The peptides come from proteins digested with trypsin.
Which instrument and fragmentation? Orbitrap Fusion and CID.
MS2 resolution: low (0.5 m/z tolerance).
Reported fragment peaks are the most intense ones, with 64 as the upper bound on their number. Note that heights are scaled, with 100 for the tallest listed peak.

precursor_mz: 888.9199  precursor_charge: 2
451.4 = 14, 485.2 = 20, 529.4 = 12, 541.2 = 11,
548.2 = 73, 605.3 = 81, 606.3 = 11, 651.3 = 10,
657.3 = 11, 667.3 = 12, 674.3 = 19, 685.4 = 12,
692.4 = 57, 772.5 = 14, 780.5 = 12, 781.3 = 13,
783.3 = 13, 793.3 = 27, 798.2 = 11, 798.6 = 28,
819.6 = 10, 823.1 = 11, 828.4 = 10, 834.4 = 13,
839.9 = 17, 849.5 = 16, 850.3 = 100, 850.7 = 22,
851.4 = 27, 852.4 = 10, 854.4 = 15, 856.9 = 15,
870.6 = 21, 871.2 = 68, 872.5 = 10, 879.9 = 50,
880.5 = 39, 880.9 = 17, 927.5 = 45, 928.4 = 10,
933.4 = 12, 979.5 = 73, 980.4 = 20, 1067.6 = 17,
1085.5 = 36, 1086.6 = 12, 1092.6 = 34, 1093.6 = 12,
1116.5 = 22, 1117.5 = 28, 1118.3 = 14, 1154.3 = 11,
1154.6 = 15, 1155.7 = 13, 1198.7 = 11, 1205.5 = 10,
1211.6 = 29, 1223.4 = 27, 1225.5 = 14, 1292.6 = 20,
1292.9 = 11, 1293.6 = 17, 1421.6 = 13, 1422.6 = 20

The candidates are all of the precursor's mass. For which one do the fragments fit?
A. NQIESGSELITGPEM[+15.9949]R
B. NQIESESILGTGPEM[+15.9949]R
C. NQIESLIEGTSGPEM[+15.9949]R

C fits best. Matched ions (b and y): 8 for A, 7 for B and 16 for C.

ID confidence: confident, 99%
Peak assignments: 451.4 (y3), 485.2 (b4), 548.2 (y4), 605.3 (y5), 606.3 (y5 isotope), 657.3 (a6), 667.3 (b6-H2O), 674.3 (y6-H2O), 685.4 (b6), 692.4 (y6), 780.5 (b7-H2O), 781.3 (b7-NH3), 793.3 (y7), 798.6 (b7), 850.3 (y8), 879.9 (precursor-H2O++), 927.5 (b8), 928.4 (b8 isotope), 979.5 (y9), 980.4 (y9 isotope), 1067.6 (b10-H2O), 1085.5 (b10), 1086.6 (b10 isotope), 1092.6 (y10), 1093.6 (y10 isotope), 1154.6 (b11-H2O), 1155.7 (b11-H2O isotope), 1205.5 (y11), 1211.6 (b12-H2O), 1292.6 (y12), 1421.6 (y13)